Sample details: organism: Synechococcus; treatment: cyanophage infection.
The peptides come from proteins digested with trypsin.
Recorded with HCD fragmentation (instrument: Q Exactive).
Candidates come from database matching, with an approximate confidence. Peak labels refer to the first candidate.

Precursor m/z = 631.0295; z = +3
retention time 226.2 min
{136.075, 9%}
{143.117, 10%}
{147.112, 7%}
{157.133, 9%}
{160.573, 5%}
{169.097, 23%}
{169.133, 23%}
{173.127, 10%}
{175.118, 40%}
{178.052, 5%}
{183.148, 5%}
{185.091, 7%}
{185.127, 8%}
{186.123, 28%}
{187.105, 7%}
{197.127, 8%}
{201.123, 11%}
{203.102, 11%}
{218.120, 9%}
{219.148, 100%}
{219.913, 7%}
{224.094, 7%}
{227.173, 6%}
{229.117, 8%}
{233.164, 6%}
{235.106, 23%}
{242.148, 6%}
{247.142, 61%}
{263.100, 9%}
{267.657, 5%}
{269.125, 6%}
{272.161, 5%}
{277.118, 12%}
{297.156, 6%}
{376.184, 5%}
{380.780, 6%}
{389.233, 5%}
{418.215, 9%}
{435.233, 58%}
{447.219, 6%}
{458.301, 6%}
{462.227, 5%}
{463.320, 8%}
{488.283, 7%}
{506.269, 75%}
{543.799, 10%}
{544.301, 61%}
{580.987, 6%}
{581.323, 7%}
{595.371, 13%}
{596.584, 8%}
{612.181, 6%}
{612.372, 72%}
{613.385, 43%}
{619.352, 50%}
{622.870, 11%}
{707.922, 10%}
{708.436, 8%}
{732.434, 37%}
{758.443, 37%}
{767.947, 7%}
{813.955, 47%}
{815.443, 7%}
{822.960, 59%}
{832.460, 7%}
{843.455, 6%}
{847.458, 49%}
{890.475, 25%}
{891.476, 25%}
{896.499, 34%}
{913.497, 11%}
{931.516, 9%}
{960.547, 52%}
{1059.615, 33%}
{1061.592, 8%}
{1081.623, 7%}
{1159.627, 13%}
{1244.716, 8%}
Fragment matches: y1 = 175.118, y3 = 435.233, y3++ = 218.120, y4 = 506.269, y5 = 619.352, y6 = 732.434, y7 = 847.458, y8 = 960.547, y9 = 1059.615, y10 = 1244.716, y10++ = 622.870, y12++ = 707.922, y13++ = 758.443, y14++ = 822.960, y15++ = 896.499, b2 = 247.142, b3 = 376.184, b7 = 832.460, b8 = 931.516, b10 = 1159.627, y14-H2O++ = 813.955, b8-H2O = 913.497, a2 = 219.148, int(LA-CO) = 157.133, int(AP) = 169.097, int(LA) = 185.127, int(ID-CO) = 201.123, int(LL) = 227.173, int(ID) = 229.117, int(TGI) = 272.161, int(FE) = 277.118, Y immonium = 136.075
Candidates:
#1 VFETGIK(cam)VIDLLAPYR 90%
PTMs: carbamidomethylation on K7
Monoisotopic mass: 1890.0615 Da
Share of listed intensity explained: 61%
Bonds covered: 13 of 15
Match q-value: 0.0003
Observed mass: 1890.067 Da